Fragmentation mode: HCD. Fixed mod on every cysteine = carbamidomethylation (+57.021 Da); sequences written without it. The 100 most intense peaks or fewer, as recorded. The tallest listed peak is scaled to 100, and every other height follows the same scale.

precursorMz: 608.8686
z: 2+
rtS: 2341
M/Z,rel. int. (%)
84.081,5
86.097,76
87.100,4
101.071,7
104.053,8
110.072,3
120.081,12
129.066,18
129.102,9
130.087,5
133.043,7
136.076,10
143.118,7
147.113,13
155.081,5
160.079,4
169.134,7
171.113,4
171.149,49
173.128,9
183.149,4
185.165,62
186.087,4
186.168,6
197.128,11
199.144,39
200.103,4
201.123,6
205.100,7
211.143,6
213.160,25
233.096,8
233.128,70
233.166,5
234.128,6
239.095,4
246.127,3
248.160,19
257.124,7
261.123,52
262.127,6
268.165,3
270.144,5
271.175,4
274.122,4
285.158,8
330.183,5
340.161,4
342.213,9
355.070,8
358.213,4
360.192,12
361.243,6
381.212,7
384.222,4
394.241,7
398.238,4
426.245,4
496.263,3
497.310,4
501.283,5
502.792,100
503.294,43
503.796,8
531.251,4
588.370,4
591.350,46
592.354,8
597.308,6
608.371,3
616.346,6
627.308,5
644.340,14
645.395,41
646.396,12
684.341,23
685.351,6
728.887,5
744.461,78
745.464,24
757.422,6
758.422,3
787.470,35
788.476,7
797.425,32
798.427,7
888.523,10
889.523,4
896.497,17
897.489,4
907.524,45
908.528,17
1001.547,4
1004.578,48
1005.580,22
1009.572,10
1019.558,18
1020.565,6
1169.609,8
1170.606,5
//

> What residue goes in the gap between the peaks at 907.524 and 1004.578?
A difference of 97.054 is observed; it matches proline (P), residue mass 97.053.

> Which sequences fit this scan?
VLPYVGNLITK - 99%

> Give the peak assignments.
y9 2+ at 502.79, y7 at 744.46, immonium L/I at 86.10, internal PY-CO at 233.13, a2 at 185.17, internal PY at 261.12, y9 at 1004.58, y8 at 907.52, y9 2+ iso1 at 503.29, y6 at 645.40, b2 at 213.16, y7 iso1 at 745.46, y9 iso1 at 1005.58, y2 at 248.16, y8 iso1 at 908.53, internal PYVGNL at 644.34, y1 at 147.11, internal PYV at 360.19, y6 iso1 at 646.40, immonium Y at 136.08, y1-H2O at 129.10, internal GNL at 285.16, y9 2+ iso2 at 503.80, y3 at 361.24, internal PY iso1 at 262.13, a2 iso1 at 186.17, internal LP at 211.14, immonium K-NH3 at 84.08, y1-NH3 at 130.09, internal LP-CO at 183.15, internal VGNL at 384.22, internal GNLI at 398.24, y5 at 588.37, immonium L/I iso1 at 87.10
Further peaks fit a co-eluting peptide: AGAGLSSLCLVLSTRPHS, charge 3, m/z 609.32; its peaks: b2 at 129.07, b3 at 200.10, b4 at 257.12, y3 at 340.16, y4 at 496.26, y5 at 597.31, y6 at 684.34, y7 at 797.43, y8 at 896.50, y9 at 1009.57, y10 at 1169.61